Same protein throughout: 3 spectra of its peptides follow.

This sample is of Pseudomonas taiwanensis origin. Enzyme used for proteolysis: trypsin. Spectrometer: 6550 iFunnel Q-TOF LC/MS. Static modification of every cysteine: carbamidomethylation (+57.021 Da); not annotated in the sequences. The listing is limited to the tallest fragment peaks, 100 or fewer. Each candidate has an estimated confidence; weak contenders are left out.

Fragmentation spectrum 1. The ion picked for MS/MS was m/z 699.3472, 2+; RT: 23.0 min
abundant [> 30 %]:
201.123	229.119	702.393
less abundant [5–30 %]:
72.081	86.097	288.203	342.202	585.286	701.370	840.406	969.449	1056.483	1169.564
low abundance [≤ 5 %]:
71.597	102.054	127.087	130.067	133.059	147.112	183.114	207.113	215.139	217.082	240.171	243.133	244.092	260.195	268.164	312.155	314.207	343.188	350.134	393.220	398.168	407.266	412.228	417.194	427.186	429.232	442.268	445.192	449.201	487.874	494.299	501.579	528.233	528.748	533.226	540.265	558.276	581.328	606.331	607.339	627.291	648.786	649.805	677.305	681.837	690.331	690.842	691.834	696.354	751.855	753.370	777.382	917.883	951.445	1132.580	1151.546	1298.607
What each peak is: 229.119 b2, 201.123 a2, 86.097 imm L/I, 1056.483 y10, 72.081 imm V, 840.406 y8, 342.202 b3, 1169.564 y11, 969.449 y9, 585.286 y11^2+, 753.370 y7, 217.082 internal-SE, 540.265 b5-H2O, 429.232 b4, 260.195 y2, 147.112 y1, 649.805 y12^2+, 102.054 imm E, 558.276 b5, 951.445 y9-H2O, 243.133 internal-EI, 407.266 y3, 417.194 internal-ISES, 690.331 parent-H2O^2+, 581.328 y5, 314.207 a3, 215.139 internal-EI-CO, 627.291 b6-H2O, 494.299 y4, 528.748 y10^2+, 696.354 y6, 1151.546 y11-H2O, 1298.607 y12
Proposed peptide: VEISESGDSSFIK
Reliability: fairly confident

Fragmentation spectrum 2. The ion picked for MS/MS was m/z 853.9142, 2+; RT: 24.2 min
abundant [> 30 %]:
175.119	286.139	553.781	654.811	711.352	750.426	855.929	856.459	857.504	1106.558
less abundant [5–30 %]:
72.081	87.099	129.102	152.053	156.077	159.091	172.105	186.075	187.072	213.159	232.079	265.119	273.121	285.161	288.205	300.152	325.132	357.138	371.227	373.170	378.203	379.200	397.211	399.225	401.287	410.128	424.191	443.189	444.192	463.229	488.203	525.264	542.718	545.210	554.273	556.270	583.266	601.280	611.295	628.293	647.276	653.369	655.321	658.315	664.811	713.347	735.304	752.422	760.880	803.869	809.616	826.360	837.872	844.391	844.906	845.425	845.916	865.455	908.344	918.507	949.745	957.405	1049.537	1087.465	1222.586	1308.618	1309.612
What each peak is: 286.139 b3, 750.426 y6, 175.119 y1, 1106.558 y10, 711.352 y13^2+, 654.811 y12^2+, 553.781 y10^2+, 601.280 b6, 288.205 y2, 399.225 b4, 1309.612 y12 isotope, 401.287 y3, 371.227 a4, 187.072 b2, 72.081 imm V, 1308.618 y12, 611.295 y11^2+, 1049.537 y9, 213.159 internal-VI, 463.229 internal-PHDI, 583.266 b6-H2O, 658.315 b7, 957.405 b10, 373.170 internal-ISDG, 760.880 y14^2+, 525.264 y9^2+, 844.906 parent-H2O^2+, 357.138 internal-SDGP, 865.455 y7, 653.369 y5
Proposed peptide: GEVISDGPSDPHDILR
Reliability: confident

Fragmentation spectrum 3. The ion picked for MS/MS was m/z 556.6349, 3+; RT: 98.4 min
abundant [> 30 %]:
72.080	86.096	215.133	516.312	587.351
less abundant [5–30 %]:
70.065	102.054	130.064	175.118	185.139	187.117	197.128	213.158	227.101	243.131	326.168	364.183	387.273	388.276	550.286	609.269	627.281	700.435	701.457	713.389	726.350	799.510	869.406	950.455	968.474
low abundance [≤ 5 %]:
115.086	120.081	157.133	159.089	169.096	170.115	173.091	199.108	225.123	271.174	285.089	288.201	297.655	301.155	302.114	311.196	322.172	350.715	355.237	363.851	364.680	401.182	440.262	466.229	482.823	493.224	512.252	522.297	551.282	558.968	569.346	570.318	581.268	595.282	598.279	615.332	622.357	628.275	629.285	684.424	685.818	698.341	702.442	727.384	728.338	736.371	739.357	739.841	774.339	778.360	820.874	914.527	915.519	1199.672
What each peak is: 86.096 imm L/I, 72.080 imm V, 587.351 y5, 516.312 y4, 700.435 y6, 227.101 internal-PE, 175.118 y1, 70.065 imm P, 326.168 internal-PEV, 387.273 y3, 968.474 b8, 713.389 y12^2+, 213.158 internal-VL, 550.286 b5-H2O, 243.131 b2, 869.406 b7, 102.054 a1, 950.455 b8-H2O, 799.510 y7, 914.527 y8, 225.123 b2-H2O, 199.108 internal-PE-CO, 1199.672 y10, 736.371 b6-H2O, 302.114 internal-WD, 271.174 y2-NH3, 288.201 y2, 512.252 internal-PEVW, 159.089 imm W, 569.346 y5-H2O, 322.172 b3-H2O, 570.318 y5-NH3, 401.182 internal-VWD, 350.715 y6^2+
Proposed peptide: ELPEVWDVLAEVIR
Reliability: confident

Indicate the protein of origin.
DNA-directed RNA polymerase subunit beta' (rpoC, A0A7L9GI06).

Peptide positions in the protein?
ELPEVWDVLAEVIR (404-417), GEVISDGPSDPHDILR (1207-1222), VEISESGDSSFIK (1264-1276).

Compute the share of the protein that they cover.
Of 1399 residues, they cover 43 (3%).